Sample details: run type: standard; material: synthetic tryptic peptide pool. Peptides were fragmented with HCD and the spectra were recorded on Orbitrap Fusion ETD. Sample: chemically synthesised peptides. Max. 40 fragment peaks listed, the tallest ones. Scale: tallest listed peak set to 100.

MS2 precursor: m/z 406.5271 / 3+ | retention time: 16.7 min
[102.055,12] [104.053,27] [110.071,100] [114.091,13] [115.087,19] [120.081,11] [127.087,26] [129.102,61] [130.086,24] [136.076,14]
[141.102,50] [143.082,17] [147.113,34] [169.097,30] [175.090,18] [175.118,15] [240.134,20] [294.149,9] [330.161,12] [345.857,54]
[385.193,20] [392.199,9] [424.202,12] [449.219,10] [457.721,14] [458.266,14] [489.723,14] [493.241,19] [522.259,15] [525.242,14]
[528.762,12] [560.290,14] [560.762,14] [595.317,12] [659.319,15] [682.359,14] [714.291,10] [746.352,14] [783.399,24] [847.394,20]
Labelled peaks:
y1 +K: 147.113
y2 +M[+15.9949]: 294.149
y4 +DL: 522.259
y5 +H: 659.319
y5++: 330.161
y6 +S: 746.352
y7 +T: 847.394
y7++: 424.202
y8++ +M: 489.723
y9++ +A: 525.242
y10++ +A: 560.762
b2 +PA: 169.097
b3 +A: 240.134
y1-H2O: 129.102
y1-NH3: 130.086
y4-CH4SO: 458.266
y5-CH4SO: 595.317
y6-CH4SO: 682.359
y7-CH4SO: 783.399
y7-CH4SO++: 392.199
y8-CH4SO++: 457.721
y9-CH4SO++: 493.241
y10-CH4SO++: 528.762
a2: 141.102
precursor-CH4SO+++: 385.193
internal AA-CO: 115.087
internal AA: 143.082
imm(M): 104.053
imm(H): 110.071
Likeliest peptide: PAAMTSHDLM[+15.9949]K (almost certain, 99%)
Calculated monoisotopic mass: 1216.5580 Da | Precursor mass error: +1.2 ppm | Matched intensity: 77% | Precursor neutral mass: 1216.559 Da | Peptide ends: one end was not made by the enzyme | Residues the ladder does not order: D8-L9